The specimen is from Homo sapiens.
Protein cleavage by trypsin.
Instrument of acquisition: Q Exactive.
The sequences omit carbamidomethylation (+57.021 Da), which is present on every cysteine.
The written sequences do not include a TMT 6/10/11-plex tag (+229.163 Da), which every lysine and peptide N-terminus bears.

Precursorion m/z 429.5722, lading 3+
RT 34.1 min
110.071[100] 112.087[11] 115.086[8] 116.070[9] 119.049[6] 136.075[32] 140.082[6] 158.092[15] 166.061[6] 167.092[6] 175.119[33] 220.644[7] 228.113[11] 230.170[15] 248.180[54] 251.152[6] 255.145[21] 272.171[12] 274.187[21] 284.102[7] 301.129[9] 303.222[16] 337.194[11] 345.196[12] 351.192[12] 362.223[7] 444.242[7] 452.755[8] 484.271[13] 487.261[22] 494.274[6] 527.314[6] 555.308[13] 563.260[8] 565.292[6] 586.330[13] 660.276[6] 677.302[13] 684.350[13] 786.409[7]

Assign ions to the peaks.
175.119 is y1; 272.171 is y2; 487.261 is y4; 586.330 is y5; 786.409 is y7; 345.196 is b1; 251.152 is b2++; 351.192 is b4++; 444.242 is b6++; 158.092 is y1-NH3; 255.145 is y2-NH3; 484.271 is b2-NH3; 555.308 is b3-NH3; 684.350 is b4-NH3; 112.087 is Imm-R-NH3; 230.170 is whole tag

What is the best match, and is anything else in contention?
N(+0.98)RAEVSQPR 99%

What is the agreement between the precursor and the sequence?
The theoretical m/z is 429.5720, which gives an error of +0.5 ppm.

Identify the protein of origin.
Ubiquitin-like modifier-activating enzyme 1 (UBA1, P22314), residues 126 to 134.

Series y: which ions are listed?
y1, y2, y4, y5 and y7.